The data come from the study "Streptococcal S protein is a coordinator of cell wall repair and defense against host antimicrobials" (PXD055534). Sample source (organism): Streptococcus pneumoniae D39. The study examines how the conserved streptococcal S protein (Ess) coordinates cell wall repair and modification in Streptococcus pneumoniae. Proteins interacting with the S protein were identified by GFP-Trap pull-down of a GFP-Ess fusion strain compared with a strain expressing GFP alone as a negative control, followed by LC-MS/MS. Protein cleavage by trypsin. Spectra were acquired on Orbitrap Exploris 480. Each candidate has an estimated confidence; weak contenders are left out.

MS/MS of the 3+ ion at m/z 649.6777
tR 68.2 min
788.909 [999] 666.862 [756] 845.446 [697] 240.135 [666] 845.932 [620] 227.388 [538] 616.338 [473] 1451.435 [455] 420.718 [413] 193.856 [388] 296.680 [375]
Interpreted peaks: y10++ (616.338) | y11++ (666.862) | y13++ (788.909) | y14++ (845.446) | b2-H2O (240.135)
Assignment: EKIEDTPSRPEYILTR (strong)
PTMs: none
Molecular formula: C85H139N23O29
Monoisotopic mass: 1946.0109 Da
Precursor mass error: +0.2 ppm
Share of listed intensity explained: 56%
Backbone bonds with an ion: 4 of 15
Organism: Streptococcus pneumoniae
Precursor neutral mass: 1946.011 Da
Order not shown by the fragments: E1-K2, E4-D5, P7-R16